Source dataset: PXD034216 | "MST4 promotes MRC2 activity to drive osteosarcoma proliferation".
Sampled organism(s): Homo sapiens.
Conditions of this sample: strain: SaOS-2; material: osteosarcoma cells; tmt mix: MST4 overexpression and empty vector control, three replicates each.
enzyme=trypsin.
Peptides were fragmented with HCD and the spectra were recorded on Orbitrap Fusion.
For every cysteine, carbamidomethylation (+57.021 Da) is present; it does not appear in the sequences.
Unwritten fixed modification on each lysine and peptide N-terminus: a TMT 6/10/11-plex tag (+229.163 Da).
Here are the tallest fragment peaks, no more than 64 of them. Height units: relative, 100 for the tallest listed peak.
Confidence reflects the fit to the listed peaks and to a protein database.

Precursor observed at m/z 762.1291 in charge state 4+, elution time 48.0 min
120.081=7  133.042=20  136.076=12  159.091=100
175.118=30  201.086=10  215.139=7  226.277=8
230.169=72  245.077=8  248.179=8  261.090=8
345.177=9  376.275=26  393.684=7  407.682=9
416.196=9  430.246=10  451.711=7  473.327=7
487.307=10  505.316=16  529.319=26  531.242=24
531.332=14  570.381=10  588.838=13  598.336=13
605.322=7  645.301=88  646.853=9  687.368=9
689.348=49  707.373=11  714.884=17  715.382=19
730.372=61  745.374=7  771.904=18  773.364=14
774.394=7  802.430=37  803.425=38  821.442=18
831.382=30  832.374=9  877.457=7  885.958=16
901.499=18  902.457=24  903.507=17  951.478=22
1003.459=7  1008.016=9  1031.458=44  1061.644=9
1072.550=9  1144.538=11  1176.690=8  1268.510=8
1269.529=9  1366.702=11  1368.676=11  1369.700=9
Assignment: GEDNWAELMEVNHDDKVVTTER
Match confidence: 0.99
Formula: C124[13C]8H207N33[15N]2O45S
Monoisotopic mass: 3044.4915 Da
Precursor mass error: -1.4 ppm
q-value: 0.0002
Protein's organism: Homo sapiens
Order not fixed by the main ion series: G1-N4, H13-D14, K16-V17, V18-E21
Peak annotations: Imm-W 159.091, y1 175.118, internal AE 201.086, cleaved tag 230.169, internal ED 245.077, internal ME 261.090, y7^2 531.332, y8^2 588.838, y5 605.322, b4 645.301, y6-17 687.368, y10^2 714.884, y10^2 isotope 715.382, y11^2 771.904, y12^2 821.442, b5 831.382, y13-17^2 877.457, y13^2 885.958, y14^2 951.478, a7 1003.459, y15^2 1008.016, b7 1031.458, y7 1061.644, y16^2 1072.550, b8 1144.538, y8 1176.690